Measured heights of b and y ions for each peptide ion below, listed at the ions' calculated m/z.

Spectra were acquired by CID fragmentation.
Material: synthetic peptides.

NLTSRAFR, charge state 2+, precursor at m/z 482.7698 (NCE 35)
175.119,58 "y1"
228.134,32 "b2"
318.682,11 "y5++"
322.187,16 "y2"
329.182,5 "b3"
369.206,26 "y6++"
393.224,42 "y3"
425.748,21 "y7++"
572.315,21 "b5"
636.358,11 "y5"
643.352,16 "b6"
737.405,32 "y6"
790.421,100 "b7"

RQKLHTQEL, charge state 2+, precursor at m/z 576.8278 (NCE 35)
285.167,6 "b2"
370.701,16 "y6++"
389.203,9 "y3"
413.262,19 "b3"
446.759,66 "b7++"
490.251,31 "y4"
498.777,31 "y8++"
511.281,100 "b8++"
526.346,62 "b4"
627.310,28 "y5"
663.405,66 "b5"
740.394,16 "y6"
764.453,19 "b6"
868.489,9 "y7"
892.511,6 "b7"

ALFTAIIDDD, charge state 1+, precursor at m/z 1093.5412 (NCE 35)
433.245,3 "b4"
477.183,3 "y4"
504.282,33 "b5"
590.267,8 "y5"
617.366,100 "b6"
661.304,11 "y6"
730.450,89 "b7"
762.352,11 "y7"
845.477,34 "b8"
909.420,16 "y8"
960.504,68 "b9"

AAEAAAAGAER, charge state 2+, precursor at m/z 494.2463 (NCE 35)
143.081,2 "b2"
175.119,3 "y1"
272.124,9 "b3"
304.162,11 "y2"
343.161,13 "b4"
375.199,16 "y3"
414.198,50 "b5"
423.209,21 "y9++"
432.220,100 "y4"
458.728,3 "y10++"
485.235,53 "b6"
503.257,54 "y5"
556.273,83 "b7"
574.294,60 "y6"
613.294,15 "b8"
645.331,33 "y7"
684.331,10 "b9"
716.369,24 "y8"
813.374,6 "b10"
845.411,6 "y9"

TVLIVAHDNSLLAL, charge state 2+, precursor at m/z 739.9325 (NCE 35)
314.207,1 "b3"
316.223,6 "y3"
429.307,1 "y4"
516.339,3 "y5"
525.783,2 "b10++"
526.360,2 "b5"
582.325,21 "b11++"
583.332,2 "y11++"
630.382,35 "y6"
638.867,61 "b12++"
639.874,7 "y12++"
674.385,100 "b13++"
689.409,1 "y13++"
953.505,2 "y9"
963.526,3 "b9"
1050.558,7 "b10"
1052.573,2 "y10"
1163.642,28 "b11"
1165.658,1 "y11"
1276.726,9 "b12"
1278.742,2 "y12"

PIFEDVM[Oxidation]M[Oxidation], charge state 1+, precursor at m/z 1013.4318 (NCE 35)
313.089,15 "y2"
358.213,8 "b3"
412.157,10 "y3"
487.255,39 "b4"
527.184,12 "y4"
602.282,79 "b5"
656.227,10 "y5"
701.350,100 "b6"
803.295,40 "y6"
848.386,62 "b7"
916.379,2 "y7"

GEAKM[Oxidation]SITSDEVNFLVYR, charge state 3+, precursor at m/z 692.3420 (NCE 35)
258.108,1 "b3"
338.182,63 "y2"
367.181,2 "b7++"
386.203,2 "b4"
406.227,2 "y6++"
417.705,6 "b8++"
437.251,79 "y3"
455.761,7 "y7++"
518.734,12 "b10++"
520.282,6 "y8++"
533.239,4 "b5"
550.335,51 "y4"
577.796,2 "y9++"
583.256,40 "b11++"
620.271,11 "b6"
621.312,9 "y10++"
632.790,56 "b12++"
671.836,35 "y11++"
697.403,12 "y5"
728.378,1 "y12++"
733.355,20 "b7"
763.346,27 "b14++"
771.894,1 "y13++"
811.446,100 "y6"
819.888,62 "b15++"
834.403,12 "b8"
869.422,69 "b16++"
909.459,6 "y15++"
910.515,23 "y7"
921.435,4 "b9"
950.953,16 "b17++"
1036.462,4 "b10"
1039.557,7 "y8"
1154.584,4 "y9"
1165.504,5 "b11"
1241.616,4 "y10"
1264.573,2 "b12"